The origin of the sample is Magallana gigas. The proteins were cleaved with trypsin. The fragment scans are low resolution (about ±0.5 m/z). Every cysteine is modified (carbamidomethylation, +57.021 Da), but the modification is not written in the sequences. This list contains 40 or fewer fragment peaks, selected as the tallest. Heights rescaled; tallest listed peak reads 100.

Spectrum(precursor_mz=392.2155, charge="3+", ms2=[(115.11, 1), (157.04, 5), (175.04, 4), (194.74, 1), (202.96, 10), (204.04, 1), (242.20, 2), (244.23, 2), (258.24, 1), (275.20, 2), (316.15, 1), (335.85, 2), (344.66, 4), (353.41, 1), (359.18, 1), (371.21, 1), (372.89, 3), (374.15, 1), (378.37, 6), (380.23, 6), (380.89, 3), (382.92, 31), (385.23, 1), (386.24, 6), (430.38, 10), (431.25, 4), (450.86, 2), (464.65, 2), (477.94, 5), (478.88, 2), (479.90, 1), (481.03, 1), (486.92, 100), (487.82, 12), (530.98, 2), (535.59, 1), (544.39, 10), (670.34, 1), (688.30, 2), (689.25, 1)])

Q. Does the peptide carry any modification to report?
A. None to report.

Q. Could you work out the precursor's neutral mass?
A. Applying (m/z − 1.00728) × 3 yields 1173.625 Da.

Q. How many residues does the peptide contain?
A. The peptide has 10 residues.

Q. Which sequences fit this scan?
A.
  SDLDKEVLQK [99%]

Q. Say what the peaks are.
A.
- 486.92: y8^2+
- 430.38: y7^2+
- 544.39: y9^2+
- 202.96: b2
- 477.94: y8-18^2+
- 344.66: b6^2+
- 175.04: a2
- 372.89: y6^2+
- 688.30: b6
- 335.85: b6-18^2+
- 244.23: y4^2+
- 275.20: y2
- 689.25: b6 isotope